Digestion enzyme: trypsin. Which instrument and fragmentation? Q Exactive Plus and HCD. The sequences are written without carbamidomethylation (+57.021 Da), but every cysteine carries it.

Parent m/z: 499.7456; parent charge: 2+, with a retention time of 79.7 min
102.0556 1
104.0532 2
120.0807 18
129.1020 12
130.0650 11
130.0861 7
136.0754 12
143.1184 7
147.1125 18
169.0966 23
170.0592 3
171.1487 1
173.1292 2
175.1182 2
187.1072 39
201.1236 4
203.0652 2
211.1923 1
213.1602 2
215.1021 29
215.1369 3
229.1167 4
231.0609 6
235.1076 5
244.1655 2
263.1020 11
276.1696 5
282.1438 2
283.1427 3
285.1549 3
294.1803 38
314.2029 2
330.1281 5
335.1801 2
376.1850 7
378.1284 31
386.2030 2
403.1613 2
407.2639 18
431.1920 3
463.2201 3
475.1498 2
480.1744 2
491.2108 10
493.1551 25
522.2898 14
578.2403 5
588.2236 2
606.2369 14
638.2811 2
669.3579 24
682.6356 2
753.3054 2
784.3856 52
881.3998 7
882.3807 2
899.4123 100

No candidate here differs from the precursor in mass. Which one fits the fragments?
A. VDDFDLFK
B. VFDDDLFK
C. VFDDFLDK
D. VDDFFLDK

A fits best. The b and y ions that match come to 10 for A, 5 for B, 3 for C and 8 for D.

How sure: firm
Peak annotations: 899.4123 is y(7); 784.3856 is y(6); 187.1072 is a(2); 294.1803 is y(2); 378.1284 is internal DDF; 215.1021 is b(2); 493.1551 is internal DDFD; 669.3579 is y(5); 120.0807 is imm F; 407.2639 is y(3); 147.1125 is y(1); 522.2898 is y(4); 129.1020 is y(1)-H2O; 263.1020 is internal DF; 491.2108 is internal DFDL; 130.0861 is y(1)-NH3; 376.1850 is internal FDL; 881.3998 is y(7)-H2O; 231.0609 is internal DD; 330.1281 is b(3); 235.1076 is internal DF-CO; 276.1696 is y(2)-H2O; 201.1236 is internal DL-CO; 229.1167 is internal DL; 882.3807 is y(7)-NH3; 335.1801 is y(5) 2+; 203.0652 is internal DD-CO